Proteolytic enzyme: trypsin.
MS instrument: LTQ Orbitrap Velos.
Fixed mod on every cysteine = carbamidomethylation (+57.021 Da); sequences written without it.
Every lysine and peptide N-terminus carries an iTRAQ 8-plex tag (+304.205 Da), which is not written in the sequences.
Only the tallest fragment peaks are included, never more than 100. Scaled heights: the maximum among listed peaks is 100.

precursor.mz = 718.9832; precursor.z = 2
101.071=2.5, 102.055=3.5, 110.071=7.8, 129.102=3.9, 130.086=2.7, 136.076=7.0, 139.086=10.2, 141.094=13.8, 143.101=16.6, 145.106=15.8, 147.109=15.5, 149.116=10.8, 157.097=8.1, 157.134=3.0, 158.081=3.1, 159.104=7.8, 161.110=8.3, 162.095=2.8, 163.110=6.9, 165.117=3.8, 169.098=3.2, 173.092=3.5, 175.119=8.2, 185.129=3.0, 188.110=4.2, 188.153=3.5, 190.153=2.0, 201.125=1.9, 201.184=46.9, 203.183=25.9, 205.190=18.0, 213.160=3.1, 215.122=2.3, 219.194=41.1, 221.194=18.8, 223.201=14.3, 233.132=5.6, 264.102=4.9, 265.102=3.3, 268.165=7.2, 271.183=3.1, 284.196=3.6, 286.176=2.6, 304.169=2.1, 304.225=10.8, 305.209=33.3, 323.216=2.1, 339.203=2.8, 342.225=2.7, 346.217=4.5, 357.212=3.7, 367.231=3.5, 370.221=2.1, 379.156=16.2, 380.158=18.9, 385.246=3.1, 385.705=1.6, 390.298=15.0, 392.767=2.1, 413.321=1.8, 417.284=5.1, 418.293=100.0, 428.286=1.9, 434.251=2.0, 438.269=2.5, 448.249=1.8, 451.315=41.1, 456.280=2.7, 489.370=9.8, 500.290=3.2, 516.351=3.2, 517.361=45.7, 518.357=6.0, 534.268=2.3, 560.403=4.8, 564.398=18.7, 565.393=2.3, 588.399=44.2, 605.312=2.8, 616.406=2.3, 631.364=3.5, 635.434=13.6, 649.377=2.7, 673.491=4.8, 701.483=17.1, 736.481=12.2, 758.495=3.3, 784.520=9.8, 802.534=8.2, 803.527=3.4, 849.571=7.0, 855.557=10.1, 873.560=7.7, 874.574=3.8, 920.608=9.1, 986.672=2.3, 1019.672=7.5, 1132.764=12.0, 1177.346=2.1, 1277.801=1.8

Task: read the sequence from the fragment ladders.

Precursor (2+) at m/z 718.9832: neutral mass 1435.952 Da.

y series, read from the C-terminus, beginning at water plus a proton (19.018):
y1 451.315: +432.297 = K(+304.21)
y2 564.398: +113.083 = L/I
y3 635.434: +71.036 = A
y4 736.481: +101.047 = T
y5 849.571: +113.090 = L/I
y6 920.608: +71.037 = A
y7 1019.672: +99.064 = V
From the last y ion to the intact peptide (MH+): 417.29 = L/I with the terminal +304.21

b ladder, read from the N-terminal end, beginning with a proton (1.007):
b1 418.293: +417.286 = L/I with the terminal +304.21
b2 517.361: +99.068 = V
b3 588.399: +71.038 = A
b4 701.483: +113.084 = L/I
b5 802.534: +101.051 = T
b6 873.560: +71.026 = A
Last b ion to MH+ minus water: 545.39 = tentatively K(+304.21) + L/I, order unknown

Matched to LVALTALK, 1435.959 Da calc. Note that the steps do not separate L from I.

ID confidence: 99%
Peak labels:
mz,ion
451.32,y1
564.40,y2
635.43,y3
736.48,y4
849.57,y5
920.61,y6
1019.67,y7
418.29,b1
517.36,b2
588.40,b3
701.48,b4
802.53,b5
873.56,b6
784.52,b5-H2O
855.56,b6-H2O
390.30,a1
489.37,a2
560.40,a3
673.49,a4
157.13,internal AL-CO
173.09,internal TA
185.13,internal AL
268.17,internal ALT-H2O
284.20,internal VAL
286.18,internal ALT
357.21,internal ALTA
305.21,whole tag